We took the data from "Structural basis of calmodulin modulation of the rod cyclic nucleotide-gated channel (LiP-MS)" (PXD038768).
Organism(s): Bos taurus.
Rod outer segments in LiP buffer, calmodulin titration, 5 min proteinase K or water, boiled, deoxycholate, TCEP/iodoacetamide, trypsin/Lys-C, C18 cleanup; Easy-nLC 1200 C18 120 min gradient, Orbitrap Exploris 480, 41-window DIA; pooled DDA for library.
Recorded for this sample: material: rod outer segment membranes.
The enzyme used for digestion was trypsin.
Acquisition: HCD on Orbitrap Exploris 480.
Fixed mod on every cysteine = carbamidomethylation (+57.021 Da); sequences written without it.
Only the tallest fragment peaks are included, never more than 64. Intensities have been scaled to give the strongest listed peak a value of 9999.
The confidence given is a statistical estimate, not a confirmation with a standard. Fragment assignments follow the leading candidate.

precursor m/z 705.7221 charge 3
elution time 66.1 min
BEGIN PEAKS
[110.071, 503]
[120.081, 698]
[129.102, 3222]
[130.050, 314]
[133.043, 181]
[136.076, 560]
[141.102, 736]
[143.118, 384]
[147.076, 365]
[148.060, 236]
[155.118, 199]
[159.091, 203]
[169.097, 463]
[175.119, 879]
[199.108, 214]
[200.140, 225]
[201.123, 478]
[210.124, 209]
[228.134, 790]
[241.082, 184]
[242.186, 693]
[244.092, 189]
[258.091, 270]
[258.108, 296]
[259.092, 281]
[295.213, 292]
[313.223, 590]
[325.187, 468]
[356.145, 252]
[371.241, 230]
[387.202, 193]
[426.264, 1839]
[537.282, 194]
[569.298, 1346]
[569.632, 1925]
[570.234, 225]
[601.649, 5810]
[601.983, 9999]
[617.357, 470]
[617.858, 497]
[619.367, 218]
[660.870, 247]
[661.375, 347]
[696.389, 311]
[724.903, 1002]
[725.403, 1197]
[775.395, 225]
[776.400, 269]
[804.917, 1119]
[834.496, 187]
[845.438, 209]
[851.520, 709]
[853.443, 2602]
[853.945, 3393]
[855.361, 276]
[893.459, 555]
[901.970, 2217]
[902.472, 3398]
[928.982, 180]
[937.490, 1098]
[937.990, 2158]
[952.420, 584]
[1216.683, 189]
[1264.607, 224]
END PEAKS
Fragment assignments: 175.119 y1 +R | 371.241 y3 +PV | 851.520 y8 | 426.264 y8++ | 617.357 y12++ | 660.870 y13++ +S | 696.389 y14++ +A | 724.903 y15++ +G | 804.917 y16++ +C | 853.443 y17++ +P | 901.970 y18++ +P | 601.649 y18+++ | 937.490 y19++ +A | 242.186 b2 +LK | 313.223 b3 +A | 834.496 y8-NH3 | 1216.683 y12-NH3 | 893.459 y18-NH3++ | 928.982 y19-NH3++ | 295.213 b3-H2O | 325.187 internal-GGPL | 570.234 internal-PPCGAS | 133.043 imm C(cam) | 601.983 y18+++ iso1 | 617.858 y12++ iso1 | 661.375 y13++ iso1 | 725.403 y15++ iso1 | 853.945 y17++ iso1 | 902.472 y18++ iso1 | 937.990 y19++ iso1
First choice: LKAPPCGASPGLDGGPLRPVR (99%)
Modifications: only the fixed ones
Chemical formula: C92H155N29O26S
Calculated mass: 2114.1419 Da
Mass error: +1.2 ppm
Share of listed intensity explained: 72%
Bonds covered: 11 of 20
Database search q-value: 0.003
Protein: Sodium/potassium/calcium exchanger 1 (SLC24A1, A0A3Q1M073)
Species: Bos taurus
Neutral mass: 2114.144 Da